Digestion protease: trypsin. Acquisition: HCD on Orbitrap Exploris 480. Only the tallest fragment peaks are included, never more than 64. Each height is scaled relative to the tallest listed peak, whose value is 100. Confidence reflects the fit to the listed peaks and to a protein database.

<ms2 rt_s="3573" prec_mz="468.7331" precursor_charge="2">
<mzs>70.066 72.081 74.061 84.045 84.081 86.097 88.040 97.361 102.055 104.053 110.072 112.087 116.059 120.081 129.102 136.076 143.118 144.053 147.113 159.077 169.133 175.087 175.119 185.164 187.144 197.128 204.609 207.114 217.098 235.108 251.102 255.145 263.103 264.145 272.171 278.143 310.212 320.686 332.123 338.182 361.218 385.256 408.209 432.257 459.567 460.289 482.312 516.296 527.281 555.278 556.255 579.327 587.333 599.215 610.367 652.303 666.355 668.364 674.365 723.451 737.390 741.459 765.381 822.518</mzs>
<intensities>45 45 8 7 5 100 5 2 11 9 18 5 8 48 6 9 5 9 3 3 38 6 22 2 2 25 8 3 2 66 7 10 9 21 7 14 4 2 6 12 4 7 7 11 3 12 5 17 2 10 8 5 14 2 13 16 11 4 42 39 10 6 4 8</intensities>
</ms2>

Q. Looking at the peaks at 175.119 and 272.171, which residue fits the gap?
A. The difference is 97.052, which corresponds to proline (P), residue mass 97.053.

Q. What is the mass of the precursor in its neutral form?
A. Using (m/z − 1.00728) × 2, the mass is 935.452 Da.

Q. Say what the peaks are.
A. 70.07 imm(P); 86.10 imm(L/I); 88.04 a1; 104.05 imm(M); 112.09 imm(R-NH3); 120.08 imm(F); 159.08 int(SA); 175.12 y1; 235.11 a2; 255.15 y2-NH3; 263.10 b2; 272.17 y2; 332.12 b3-H2O; 385.26 y3; 516.30 y4; 587.33 y5; 674.37 y6

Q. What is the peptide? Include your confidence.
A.
#1 DFSAMLPR | 0.99

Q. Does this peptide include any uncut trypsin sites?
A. Zero missed sites.

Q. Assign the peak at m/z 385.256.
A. Ion: y3. m/z: 385.256. Corresponds to the last 3 residues (LPR), charge 1+.

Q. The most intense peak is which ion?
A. The ion observed at m/z 86.097 is imm(L/I). It represents the immonium ion of leucine or isoleucine.